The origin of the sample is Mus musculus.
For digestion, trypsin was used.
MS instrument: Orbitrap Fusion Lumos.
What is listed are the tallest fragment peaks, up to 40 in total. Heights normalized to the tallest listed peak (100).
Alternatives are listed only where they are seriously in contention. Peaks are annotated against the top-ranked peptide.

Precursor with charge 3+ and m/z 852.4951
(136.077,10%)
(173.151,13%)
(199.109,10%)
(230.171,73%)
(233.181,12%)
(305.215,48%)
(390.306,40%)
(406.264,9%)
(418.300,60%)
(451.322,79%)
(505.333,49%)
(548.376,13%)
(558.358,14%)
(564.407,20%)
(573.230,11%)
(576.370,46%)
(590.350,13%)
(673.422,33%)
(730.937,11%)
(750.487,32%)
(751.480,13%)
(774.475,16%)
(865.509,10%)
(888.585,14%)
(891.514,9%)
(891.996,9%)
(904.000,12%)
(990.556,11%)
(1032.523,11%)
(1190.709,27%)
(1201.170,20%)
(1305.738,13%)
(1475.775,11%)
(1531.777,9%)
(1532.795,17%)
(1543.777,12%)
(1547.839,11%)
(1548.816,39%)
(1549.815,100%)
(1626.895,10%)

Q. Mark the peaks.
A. 199.109 = internal PT, 305.215 = cleaved tag, 390.306 = a1, 418.300 = b1, 451.322 = y1, 505.333 = b2, 548.376 = a3, 558.358 = b3-H2O, 564.407 = y2, 576.370 = b3, 673.422 = b4, 750.487 = y3, 774.475 = b5, 865.509 = y4, 990.556 = y11(2+), 1032.523 = internal PEEK[TMTpro]ED

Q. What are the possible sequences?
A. {"[TMTpro]-ISAPTPEEK[TMTpro]EDWIK[TMTpro]": "99%"}

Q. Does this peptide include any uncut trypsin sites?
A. 1 skipped, after K9.

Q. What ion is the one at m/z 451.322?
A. m/z 451.322 corresponds to y1, i.e. the last residue (K), charge 1+.

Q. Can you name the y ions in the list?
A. y1, y2, y3, y4 and y11.